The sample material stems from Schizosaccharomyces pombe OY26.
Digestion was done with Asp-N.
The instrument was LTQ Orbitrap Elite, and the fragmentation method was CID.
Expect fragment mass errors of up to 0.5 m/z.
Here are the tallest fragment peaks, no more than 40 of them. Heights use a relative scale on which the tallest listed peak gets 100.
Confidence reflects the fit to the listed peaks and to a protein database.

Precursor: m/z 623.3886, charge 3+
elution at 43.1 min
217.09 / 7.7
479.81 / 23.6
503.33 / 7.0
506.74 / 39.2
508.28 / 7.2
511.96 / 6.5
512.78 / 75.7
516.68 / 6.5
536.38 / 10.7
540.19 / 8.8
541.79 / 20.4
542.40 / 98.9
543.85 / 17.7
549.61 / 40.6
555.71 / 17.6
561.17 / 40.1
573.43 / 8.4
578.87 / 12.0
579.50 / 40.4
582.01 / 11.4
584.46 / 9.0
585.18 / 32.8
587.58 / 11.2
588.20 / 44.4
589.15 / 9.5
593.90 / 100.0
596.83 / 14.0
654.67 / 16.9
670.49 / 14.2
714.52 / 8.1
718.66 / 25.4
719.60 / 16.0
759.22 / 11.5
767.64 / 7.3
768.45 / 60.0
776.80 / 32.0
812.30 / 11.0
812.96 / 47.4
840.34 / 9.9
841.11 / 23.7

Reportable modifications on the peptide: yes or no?
The answer is no.

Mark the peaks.
217.09 is a2, 506.74 is y9++, 542.40 is b9++ or y14+++, 585.18 is y10++ or y15+++, 593.90 is b15+++, 670.49 is b11++, 714.52 is y12++, 776.80 is b13++, 812.96 is y14++, 840.34 is b14++

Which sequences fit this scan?
DEPVKMRKVKKLVKVA (0.99)

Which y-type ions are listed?
y9, y12 and y14.

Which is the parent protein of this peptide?
Heat shock protein homolog pss1 (pss1, O59838), residues 525 to 540.